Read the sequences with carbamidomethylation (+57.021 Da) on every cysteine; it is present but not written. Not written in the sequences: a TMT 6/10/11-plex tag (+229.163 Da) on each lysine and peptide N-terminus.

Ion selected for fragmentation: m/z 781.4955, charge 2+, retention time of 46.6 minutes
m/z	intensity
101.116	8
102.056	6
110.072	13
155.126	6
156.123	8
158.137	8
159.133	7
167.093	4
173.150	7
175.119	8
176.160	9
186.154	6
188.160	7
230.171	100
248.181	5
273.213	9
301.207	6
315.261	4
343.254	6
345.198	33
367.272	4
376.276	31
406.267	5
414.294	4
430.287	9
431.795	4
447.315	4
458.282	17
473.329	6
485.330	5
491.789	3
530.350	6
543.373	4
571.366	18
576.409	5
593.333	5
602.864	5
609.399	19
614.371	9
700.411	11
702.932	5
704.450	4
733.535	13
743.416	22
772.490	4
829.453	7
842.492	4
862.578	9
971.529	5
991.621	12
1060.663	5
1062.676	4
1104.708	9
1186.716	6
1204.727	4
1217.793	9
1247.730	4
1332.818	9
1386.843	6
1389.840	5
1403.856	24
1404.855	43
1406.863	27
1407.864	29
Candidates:
- DLLEEKK - almost certain
Modified residues: only the fixed ones
Elemental formula: C62[13C]12H127N12[15N]3O20
Mass error: +4.4 ppm
Matched intensity: 45%
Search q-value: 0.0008
Measured neutral mass: 1560.976 Da
Annotated peaks:
101.116	8	unknown
102.056	6	imm E
110.072	13	unknown
155.126	6	unknown
156.123	8	unknown
158.137	8	unknown
159.133	7	unknown
167.093	4	unknown
173.150	7	unknown
175.119	8	unknown
176.160	9	unknown
186.154	6	unknown
188.160	7	unknown
230.171	100	intact tag
248.181	5	unknown
273.213	9	unknown
301.207	6	unknown
315.261	4	unknown
343.254	6	unknown
345.198	33	b1
367.272	4	unknown
376.276	31	y1
406.267	5	unknown
414.294	4	unknown
430.287	9	a2
431.795	4	unknown
447.315	4	unknown
458.282	17	b2
473.329	6	unknown
485.330	5	unknown
491.789	3	unknown
530.350	6	unknown
543.373	4	a3
571.366	18	b3
576.409	5	unknown
593.333	5	unknown
602.864	5	unknown
609.399	19	y6^2
614.371	9	unknown
700.411	11	b4
702.932	5	unknown
704.450	4	unknown
733.535	13	y2
743.416	22	unknown
772.490	4	parent-18^2
829.453	7	b5
842.492	4	unknown
862.578	9	y3
971.529	5	unknown
991.621	12	y4
1060.663	5	unknown
1062.676	4	unknown
1104.708	9	y5
1186.716	6	b6
1204.727	4	unknown
1217.793	9	y6
1247.730	4	unknown
1332.818	9	unknown
1386.843	6	unknown
1389.840	5	unknown
1403.856	24	unknown
1404.855	43	unknown
1406.863	27	unknown
1407.864	29	unknown

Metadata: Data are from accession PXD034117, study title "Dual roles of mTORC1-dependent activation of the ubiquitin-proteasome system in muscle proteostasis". The analysed material came from Mus musculus. Protein cleavage by trypsin. MS instrument: Q Exactive HF.